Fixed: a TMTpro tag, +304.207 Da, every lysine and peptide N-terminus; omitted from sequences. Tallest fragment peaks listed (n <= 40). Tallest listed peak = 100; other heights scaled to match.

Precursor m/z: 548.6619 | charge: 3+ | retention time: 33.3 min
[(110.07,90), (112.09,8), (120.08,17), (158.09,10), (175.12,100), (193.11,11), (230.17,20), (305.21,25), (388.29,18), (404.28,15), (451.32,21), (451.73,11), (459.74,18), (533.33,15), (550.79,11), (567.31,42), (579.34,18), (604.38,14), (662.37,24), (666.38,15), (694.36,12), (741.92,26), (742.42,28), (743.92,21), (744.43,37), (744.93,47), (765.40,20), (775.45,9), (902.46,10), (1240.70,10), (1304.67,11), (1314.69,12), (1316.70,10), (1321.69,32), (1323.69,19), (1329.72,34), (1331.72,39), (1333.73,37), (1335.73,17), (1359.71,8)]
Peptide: VEELKFDR
Certainty: secure
Modified residues: only the fixed ones; Monoisotopic mass: 1642.9540 Da; Precursor error: +6.0 ppm; Share of listed intensity explained: 26%; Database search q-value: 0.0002; Source protein: Protein HTATIP2 (Htatip2, Q9Z2G9); Residues: 154-161; Residues whose order the peaks leave open: F6-D7
Fragment matches:
* 175.12 = y1
* 305.21 = tag ion
* 662.37 = b3
* 120.08 = immonium F
* 533.33 = b2
* 404.28 = b1
* 604.38 = b5^2+
* 158.09 = y1-17
* 1240.70 = y7
* 775.45 = b4
* 112.09 = immonium R-17

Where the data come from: Sample species: Mus musculus. Liver fractions run on short gels, in-gel trypsin digestion, TMT 18-plex labelling, pooled, basic pH reverse-phase offline fractionation, nano C18 acidic LC-MS/MS (90 min) in data-dependent HCD mode. Sample details: run type: fraction series; material: liver; fraction: 40. Protease used: trypsin. Instrument: Orbitrap Exploris 480, HCD.